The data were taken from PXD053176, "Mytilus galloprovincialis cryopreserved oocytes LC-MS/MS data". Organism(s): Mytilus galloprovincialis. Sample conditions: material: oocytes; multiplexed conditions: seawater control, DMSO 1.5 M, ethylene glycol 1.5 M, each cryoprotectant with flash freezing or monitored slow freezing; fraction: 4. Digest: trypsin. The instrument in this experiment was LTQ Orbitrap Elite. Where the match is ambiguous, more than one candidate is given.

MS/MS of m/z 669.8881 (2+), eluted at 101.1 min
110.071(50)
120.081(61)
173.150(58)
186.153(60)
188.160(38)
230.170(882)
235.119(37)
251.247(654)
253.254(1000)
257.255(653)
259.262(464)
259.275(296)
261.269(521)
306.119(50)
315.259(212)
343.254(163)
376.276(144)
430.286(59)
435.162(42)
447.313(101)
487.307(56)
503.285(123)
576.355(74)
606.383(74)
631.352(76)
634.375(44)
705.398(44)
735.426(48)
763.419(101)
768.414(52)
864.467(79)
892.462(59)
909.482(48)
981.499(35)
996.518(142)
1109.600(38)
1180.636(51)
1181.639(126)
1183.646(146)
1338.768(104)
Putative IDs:
1. [+229.1629]-ISGFEEAK[+229.1629], 0.99
Modified residues: a TMT 6/10/11-plex tag on the N-terminus and a TMT 6/10/11-plex tag on K8
Calculated monoisotopic mass: 1337.7597 Da
Precursor error: +1.5 ppm
Matched intensity: 35%
Bond coverage: 7 of 7
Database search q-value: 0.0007
Taxon: Mytilus galloprovincialis
Order taken from the database: none
Annotated peaks:
y1	376.276
y2	447.313
y3	576.355
y4	705.398
y6	909.482
y7	996.518
b1	343.254
b2	430.286
b3	487.307
b4	634.375
b5	763.419
b6	892.462
a1	315.259
a4	606.383
a5	735.426
a6	864.467
p	1338.768
immonium F	120.081
whole tag	230.170